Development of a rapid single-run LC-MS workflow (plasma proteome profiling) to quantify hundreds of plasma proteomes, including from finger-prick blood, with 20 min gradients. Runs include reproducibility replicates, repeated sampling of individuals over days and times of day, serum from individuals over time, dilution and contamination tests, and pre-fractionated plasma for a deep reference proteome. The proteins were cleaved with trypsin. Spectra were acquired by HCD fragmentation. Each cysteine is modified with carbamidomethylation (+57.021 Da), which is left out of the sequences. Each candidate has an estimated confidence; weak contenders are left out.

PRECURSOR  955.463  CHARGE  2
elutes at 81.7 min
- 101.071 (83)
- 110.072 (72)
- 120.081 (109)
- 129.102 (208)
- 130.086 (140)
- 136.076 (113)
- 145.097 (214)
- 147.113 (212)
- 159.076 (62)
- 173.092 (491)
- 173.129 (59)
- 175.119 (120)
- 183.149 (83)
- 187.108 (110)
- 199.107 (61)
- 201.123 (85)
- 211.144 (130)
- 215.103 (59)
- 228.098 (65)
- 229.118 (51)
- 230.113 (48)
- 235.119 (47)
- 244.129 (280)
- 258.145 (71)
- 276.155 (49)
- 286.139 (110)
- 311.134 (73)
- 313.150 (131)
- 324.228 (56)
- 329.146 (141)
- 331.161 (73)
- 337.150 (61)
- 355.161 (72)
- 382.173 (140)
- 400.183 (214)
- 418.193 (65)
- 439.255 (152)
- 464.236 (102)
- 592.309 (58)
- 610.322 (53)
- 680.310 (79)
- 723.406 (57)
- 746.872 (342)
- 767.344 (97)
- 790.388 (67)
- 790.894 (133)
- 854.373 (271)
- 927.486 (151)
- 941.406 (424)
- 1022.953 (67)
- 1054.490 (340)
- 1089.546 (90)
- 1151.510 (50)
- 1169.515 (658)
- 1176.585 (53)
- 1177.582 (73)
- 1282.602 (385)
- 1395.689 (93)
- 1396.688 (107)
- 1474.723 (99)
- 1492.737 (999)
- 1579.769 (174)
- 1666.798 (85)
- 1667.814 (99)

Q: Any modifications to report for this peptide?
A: No modification to report.

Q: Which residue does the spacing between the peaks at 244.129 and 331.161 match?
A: The distance between the peaks is 87.032, which fits the residue mass of serine (S), 87.032.

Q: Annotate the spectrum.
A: 147.11 -> y1, 276.16 -> y2, 464.24 -> y4, 680.31 -> y6, 767.34 -> y7, 854.37 -> y8, 941.41 -> y9, 1054.49 -> y10, 1169.52 -> y11, 1282.60 -> y12, 1395.69 -> y13, 1492.74 -> y14, 746.87 -> y14++, 1579.77 -> y15, 790.39 -> y15++, 1666.80 -> y16, 173.09 -> b2, 244.13 -> b3, 331.16 -> b4, 418.19 -> b5, 129.10 -> y1-H2O, 130.09 -> y1-NH3, 258.15 -> y2-H2O, 1151.51 -> y11-H2O, 1474.72 -> y14-H2O, 313.15 -> b4-H2O, 400.18 -> b5-H2O, 610.32 -> b7-H2O, 723.41 -> b8-H2O, 145.10 -> a2, 159.08 -> int(AS), 173.13 -> int(LS-CO), 183.15 -> int(PL-CO), 201.12 -> int(LS), 211.14 -> int(PL), 229.12 -> int(LD), 230.11 -> int(AAS), 324.23 -> int(PLL), 439.26 -> int(PLLD), 1396.69 -> y13 isotope, 1667.81 -> y16 isotope

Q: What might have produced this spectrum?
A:
1. TAASSPLLDLSSSSESTEK, 0.99

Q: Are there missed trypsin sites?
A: Zero missed sites.

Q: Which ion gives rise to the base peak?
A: m/z 1492.737 is assigned as y14, that is, the last 14 residues (PLLDLSSSSESTEK), charge 1+.

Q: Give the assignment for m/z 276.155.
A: That's y2 at m/z 276.155, in other words the last 2 residues (EK), charge 1+.

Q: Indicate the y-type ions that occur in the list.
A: y1, y2, y4, y6, y7, y8, y9, y10, y11, y12, y13, y14, y15 and y16.